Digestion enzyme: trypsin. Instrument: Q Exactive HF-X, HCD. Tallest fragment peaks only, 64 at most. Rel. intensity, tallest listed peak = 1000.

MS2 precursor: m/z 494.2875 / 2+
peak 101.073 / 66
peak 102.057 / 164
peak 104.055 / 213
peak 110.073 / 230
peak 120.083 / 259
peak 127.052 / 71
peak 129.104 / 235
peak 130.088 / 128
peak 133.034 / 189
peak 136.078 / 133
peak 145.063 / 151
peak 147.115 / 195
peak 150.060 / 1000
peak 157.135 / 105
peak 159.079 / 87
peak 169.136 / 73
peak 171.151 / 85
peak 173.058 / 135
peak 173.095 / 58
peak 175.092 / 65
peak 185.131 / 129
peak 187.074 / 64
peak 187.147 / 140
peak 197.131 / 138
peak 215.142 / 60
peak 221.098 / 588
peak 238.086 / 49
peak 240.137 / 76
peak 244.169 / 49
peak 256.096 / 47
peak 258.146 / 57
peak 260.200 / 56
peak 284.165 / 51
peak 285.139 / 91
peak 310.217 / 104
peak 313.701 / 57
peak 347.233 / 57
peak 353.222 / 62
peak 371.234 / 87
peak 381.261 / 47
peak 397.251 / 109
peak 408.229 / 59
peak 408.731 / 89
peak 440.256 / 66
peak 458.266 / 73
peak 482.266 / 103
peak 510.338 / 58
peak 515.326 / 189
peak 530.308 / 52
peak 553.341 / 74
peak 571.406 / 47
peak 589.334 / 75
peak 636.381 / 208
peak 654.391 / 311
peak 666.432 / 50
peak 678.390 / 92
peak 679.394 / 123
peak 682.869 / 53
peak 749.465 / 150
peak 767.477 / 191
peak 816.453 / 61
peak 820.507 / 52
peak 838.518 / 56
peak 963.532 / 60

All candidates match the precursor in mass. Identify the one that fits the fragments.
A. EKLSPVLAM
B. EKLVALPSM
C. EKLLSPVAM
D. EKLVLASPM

The answer is A. In terms of matched b and y ions, the counts are 9 for A, 4 for B, 6 for C and 4 for D.

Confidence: 0.99
Annotated peaks:
a1: 102.057
immonium M: 104.055
y1: 150.060
internal-LA-CO: 157.135
internal-PV-CO: 169.136
internal-LA: 185.131
internal-PV: 197.131
y2: 221.098
b2-H2O: 240.137
b2: 258.146
internal-SPV: 284.165
internal-PVL: 310.217
b3-H2O: 353.222
b3: 371.234
internal-LSPV: 397.251
b4-H2O: 440.256
b4: 458.266
y5: 530.308
b6-H2O: 636.381
b6: 654.391
b7-H2O: 749.465
b7: 767.477
b8-H2O: 820.507
b8: 838.518